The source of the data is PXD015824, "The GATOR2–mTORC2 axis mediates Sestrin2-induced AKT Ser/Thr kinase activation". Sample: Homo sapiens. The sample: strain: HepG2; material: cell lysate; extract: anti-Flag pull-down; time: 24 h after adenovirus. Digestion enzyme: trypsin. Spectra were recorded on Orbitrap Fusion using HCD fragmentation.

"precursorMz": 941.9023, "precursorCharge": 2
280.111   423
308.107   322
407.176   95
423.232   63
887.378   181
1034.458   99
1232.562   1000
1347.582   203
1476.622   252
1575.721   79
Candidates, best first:
1. C[+57.0215]FVEDPTFGYEDFTR (confidence 99%)
Modified residues: carbamidomethylation on C1; Molecular formula: C85H115N19O28S; Precursor mass error: +1.1 ppm; Intensity explained: 100%; Cleavages seen: 7 of 14; Species: Homo sapiens; Specificity: one end was not made by the enzyme
Fragment ions: 1232.562 is y10; 280.111 is a2; 308.107 is b2; 1476.622 is y12; 1347.582 is y11; 887.378 is y7; 1034.458 is y8; 407.176 is b3; 1575.721 is y13; 423.232 is y3